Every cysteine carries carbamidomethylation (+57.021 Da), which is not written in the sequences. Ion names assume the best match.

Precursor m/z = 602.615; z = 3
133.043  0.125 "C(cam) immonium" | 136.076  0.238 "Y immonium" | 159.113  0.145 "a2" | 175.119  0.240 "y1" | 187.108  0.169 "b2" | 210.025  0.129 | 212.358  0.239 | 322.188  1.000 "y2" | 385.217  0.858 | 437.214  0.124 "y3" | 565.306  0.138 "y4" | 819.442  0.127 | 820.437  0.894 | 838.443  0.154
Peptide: VSSCQSGYVCIKDFR
P(correct): 90%
Other contenders: nothing close
Modifications: only the fixed ones | Theoretical neutral mass: 1804.8236 Da | Share of listed intensity explained: 48% | Observed mass: 1804.823 Da | Stretches of unproven order: V1-S2, S3-I11

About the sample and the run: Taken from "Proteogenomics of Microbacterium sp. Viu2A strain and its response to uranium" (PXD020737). Material from Microbacterium sp. was analysed. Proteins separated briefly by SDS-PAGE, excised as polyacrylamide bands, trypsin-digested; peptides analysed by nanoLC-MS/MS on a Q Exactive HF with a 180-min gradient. Sample details: strain: Viu2A. The digesting enzyme was trypsin. The measurements were made on Q Exactive HF.